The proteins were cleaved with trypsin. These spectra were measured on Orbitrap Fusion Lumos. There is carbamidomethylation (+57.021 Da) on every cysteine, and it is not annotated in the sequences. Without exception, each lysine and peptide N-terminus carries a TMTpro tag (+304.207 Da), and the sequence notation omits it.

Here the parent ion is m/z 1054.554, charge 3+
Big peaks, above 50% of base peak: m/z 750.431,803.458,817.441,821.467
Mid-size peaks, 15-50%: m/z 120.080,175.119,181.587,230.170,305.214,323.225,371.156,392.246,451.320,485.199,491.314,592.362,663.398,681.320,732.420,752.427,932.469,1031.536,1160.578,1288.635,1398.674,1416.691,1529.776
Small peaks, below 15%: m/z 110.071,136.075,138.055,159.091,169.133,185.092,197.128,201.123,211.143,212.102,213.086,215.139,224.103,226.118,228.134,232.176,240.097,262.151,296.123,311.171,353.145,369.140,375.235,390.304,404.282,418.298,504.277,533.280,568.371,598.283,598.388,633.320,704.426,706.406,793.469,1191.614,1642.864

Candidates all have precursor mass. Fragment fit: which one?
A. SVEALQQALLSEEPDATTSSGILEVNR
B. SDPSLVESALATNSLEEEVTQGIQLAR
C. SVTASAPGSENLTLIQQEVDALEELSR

Option C, SVTASAPGSENLTLIQQEVDALEELSR. b and y ions that find a matching peak: 3 for A, 2 for B and 20 for C.

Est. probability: 99%
Marked peaks: 175.119 = y1; 197.128 = int LT-H2O; 201.123 = int VT; 215.139 = int LT; 226.118 = int APG; 228.134 = int NL; 262.151 = y2; 305.214 = intact tag; 371.156 = int PGSE; 375.235 = y3; 392.246 = b1; 485.199 = int PGSEN; 491.314 = b2; 504.277 = y4; 592.362 = b3; 598.283 = int PGSENL; 633.320 = y5; 663.398 = b4; 732.420 = b5-H2O; 750.431 = b5; 793.469 = a6; 803.458 = b6-H2O; 817.441 = y7; 821.467 = b6; 932.469 = y8; 1031.536 = y9; 1160.578 = y10; 1191.614 = b10; 1288.635 = y11; 1398.674 = y12-H2O; 1416.691 = y12; 1529.776 = y13; 1642.864 = y14